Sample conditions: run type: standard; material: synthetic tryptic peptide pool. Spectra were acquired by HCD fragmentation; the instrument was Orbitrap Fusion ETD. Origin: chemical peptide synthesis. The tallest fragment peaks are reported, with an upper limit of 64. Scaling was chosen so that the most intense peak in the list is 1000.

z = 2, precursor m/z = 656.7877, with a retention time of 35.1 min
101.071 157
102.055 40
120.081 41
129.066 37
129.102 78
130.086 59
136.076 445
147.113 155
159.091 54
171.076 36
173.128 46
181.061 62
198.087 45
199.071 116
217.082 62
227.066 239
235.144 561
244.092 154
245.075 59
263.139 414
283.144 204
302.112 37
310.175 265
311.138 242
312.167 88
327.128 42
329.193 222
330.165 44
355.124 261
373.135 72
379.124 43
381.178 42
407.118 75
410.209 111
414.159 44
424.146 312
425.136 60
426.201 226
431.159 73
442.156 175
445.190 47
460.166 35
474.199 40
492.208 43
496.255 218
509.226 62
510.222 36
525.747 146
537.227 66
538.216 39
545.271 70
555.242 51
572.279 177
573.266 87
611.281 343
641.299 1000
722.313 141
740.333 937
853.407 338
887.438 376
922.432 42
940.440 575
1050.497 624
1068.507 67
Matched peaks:
147.11 → y(1)
310.18 → y(2)
496.26 → y(3)
611.28 → y(4)
740.33 → y(5)
853.41 → y(6)
940.44 → y(7)
1068.51 → y(8)
245.08 → b(2)
373.14 → b(3)
460.17 → b(4)
129.10 → y(1)-H2O
130.09 → y(1)-NH3
722.31 → y(5)-H2O
922.43 → y(7)-H2O
1050.50 → y(8)-H2O
525.75 → y(8)-H2O++
227.07 → b(2)-H2O
355.12 → b(3)-H2O
442.16 → b(4)-H2O
555.24 → b(5)-H2O
102.06 → a(1)
217.08 → a(2)
244.09 → internal-DQ
302.11 → internal-DW
330.17 → internal-SIE
431.16 → internal-EDW
445.19 → internal-SIED
101.07 → immonium Q
136.08 → immonium Y
159.09 → immonium W
Call: EDQSIEDWYK
P(correct): 0.99
Modified residues: none
Elemental formula: C58H81N13O22
Calculated mass: 1311.5619 Da
Precursor error: -0.8 ppm
Intensity explained: 54%
Bond coverage: 8 of 9
Cleavage: one end was not made by the enzyme
Order not shown by the fragments: E1-D2